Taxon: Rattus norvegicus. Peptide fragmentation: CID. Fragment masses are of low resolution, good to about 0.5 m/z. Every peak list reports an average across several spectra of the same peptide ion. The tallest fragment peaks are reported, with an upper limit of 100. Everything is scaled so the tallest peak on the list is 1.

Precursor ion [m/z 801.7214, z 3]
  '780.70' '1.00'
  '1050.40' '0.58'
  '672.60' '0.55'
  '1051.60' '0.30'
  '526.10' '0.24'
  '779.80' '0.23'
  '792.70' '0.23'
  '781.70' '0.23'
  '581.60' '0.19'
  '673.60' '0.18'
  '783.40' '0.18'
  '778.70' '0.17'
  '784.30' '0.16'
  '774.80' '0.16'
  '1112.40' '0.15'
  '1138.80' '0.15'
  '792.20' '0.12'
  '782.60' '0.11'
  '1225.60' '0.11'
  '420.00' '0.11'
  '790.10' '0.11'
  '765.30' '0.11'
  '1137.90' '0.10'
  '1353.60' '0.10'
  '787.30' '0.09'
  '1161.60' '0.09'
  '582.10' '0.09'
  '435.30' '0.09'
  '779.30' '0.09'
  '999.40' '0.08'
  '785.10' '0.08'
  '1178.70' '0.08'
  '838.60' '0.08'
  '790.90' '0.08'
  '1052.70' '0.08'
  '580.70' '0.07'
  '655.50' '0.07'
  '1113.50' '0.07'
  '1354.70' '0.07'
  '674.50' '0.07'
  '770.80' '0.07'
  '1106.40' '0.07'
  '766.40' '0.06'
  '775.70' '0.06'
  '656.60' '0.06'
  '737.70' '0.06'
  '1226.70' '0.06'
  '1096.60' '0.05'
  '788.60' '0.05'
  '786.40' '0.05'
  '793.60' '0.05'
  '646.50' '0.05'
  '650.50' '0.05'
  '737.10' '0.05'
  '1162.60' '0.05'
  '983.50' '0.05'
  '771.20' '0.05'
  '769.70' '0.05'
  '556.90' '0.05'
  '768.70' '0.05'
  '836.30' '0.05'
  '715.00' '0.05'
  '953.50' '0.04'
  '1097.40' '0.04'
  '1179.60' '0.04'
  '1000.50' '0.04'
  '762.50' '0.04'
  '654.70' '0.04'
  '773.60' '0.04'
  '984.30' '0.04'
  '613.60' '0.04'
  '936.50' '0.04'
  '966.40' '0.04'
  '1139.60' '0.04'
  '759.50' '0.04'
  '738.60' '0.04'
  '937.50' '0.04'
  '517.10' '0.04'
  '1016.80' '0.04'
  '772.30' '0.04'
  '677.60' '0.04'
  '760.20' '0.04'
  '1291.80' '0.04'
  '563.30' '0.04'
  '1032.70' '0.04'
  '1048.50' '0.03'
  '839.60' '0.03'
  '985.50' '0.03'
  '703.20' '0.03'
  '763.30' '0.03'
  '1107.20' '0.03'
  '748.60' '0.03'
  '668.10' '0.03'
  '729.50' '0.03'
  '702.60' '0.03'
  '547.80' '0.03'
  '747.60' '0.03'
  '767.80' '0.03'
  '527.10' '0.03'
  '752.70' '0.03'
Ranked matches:
#1 KGGETSEM(+15.99)YLIQPDTSSKPYR | 0.99
Modified residues: oxidation on M8
Molecular formula: C103H163N27O37S
Monoisotopic mass: 2402.1424 Da
Matched intensity: 26%
Backbone bonds with an ion: 10 of 20
Source protein: Fibrinogen beta chain (Fgb, P14480)
Residues: 235-255
Matched peaks: 420.00 is y7^2+; 435.30 is y3; 563.30 is y4; 783.40 is b14^2+; 836.30 is b8; 838.60 is y7; 839.60 is y7 M+1; 953.50 is y8; 999.40 is b9; 1000.50 is b9 M+1; 1050.40 is y9; 1051.60 is y9 M+1; 1112.40 is b10; 1113.50 is b10 M+1; 1137.90 is y20^2+; 1178.70 is y10; 1179.60 is y10 M+1; 1225.60 is b11; 1226.70 is b11 M+1; 1353.60 is b12; 1354.70 is b12 M+1